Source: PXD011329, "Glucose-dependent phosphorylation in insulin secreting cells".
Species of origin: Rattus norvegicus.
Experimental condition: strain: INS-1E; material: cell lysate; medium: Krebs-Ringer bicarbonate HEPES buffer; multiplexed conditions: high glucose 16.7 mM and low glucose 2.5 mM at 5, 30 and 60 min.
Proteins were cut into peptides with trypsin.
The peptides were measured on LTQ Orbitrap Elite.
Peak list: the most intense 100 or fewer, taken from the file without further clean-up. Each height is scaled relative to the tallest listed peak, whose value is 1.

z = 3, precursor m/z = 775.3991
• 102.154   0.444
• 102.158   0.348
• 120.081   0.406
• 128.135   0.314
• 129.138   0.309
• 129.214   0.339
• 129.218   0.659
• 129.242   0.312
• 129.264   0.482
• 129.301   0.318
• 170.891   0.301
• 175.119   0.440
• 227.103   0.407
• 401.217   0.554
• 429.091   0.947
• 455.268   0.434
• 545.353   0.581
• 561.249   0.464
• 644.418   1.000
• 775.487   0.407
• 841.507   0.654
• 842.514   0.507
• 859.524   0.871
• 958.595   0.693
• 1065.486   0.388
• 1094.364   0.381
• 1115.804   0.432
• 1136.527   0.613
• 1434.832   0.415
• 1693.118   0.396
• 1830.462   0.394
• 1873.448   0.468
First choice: [TMT6plex]-TTLVAGSVVMAFEEVC[Carbamidomethyl]PER
Match confidence: probable
Modifications: a TMT 6/10/11-plex tag on the N-terminus and carbamidomethylation on C16
Theoretical neutral mass: 2323.1755 Da
Matched intensity: 52%
Backbone bonds with an ion: 9 of 18
Measured neutral mass: 2323.175 Da
Residues whose order the peaks leave open: T1-L3, A5-S7, V9-M10, F12-V15, P17-E18
Fragment annotation:
  175.119 y1+
  401.217 y3+
  561.249 y4+
  1065.486 y8+
  1136.527 y9+
  545.353 b3+
  644.418 b4+
  859.524 b7+
  958.595 b8+
  841.507 b7-H2O+
  227.103 PE internal
  120.081 immonium F
  128.135 reporter ion
  129.138 reporter ion
  842.514 b7-H2O+ isotope